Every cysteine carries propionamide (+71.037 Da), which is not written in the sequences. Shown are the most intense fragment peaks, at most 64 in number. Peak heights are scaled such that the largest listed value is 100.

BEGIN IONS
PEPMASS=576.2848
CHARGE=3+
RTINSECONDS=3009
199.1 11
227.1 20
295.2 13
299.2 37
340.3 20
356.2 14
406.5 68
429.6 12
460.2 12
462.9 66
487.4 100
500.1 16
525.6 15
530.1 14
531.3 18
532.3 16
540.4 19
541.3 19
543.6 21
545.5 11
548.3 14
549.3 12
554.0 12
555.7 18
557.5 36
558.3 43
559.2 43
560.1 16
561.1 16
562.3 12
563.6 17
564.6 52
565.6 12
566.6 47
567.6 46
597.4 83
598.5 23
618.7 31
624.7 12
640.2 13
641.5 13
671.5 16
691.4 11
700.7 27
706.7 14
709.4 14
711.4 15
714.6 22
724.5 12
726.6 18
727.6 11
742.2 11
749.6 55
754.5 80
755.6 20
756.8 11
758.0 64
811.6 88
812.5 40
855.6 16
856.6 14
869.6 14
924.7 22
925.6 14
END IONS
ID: LVSPEDIDFNPNNPR, 0.99
Elemental formula: C75H115N21O26; Calculated monoisotopic mass: 1725.8322 Da; Mass error: +0.2 ppm; Share of listed intensity explained: 31%; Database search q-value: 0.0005
What each peak is: 299.2 = y5++; 429.6 = y7++; 487.4 = y8++; 500.1 = y4 or b9-H2O++; 543.6 = y9++; 597.4 = y5; 598.5 = y5 M+1; 641.5 = b6; 671.5 = b12++; 711.4 = y6; 714.6 = y12++; 754.5 = b7; 755.6 = b7 M+1; 758.0 = y13++; 869.6 = b8

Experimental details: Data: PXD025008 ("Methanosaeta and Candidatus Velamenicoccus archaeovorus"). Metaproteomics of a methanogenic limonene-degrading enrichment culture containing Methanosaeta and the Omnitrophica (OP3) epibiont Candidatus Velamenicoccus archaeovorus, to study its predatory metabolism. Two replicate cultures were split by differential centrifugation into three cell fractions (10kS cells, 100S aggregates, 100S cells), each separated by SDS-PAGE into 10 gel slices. Sample conditions: run type: fraction series; organism: Methanosaeta and Candidatus Velamenicoccus archaeovorus (enrichment culture); material: cells; medium: methanogenic medium with limonene as carbon source; fraction: gel slice 01. Protease: trypsin. The peptide ions were fragmented by CID; the mass spectrometer was LTQ Orbitrap Velos. Fragments were measured at unit resolution, so match them within 0.5 m/z.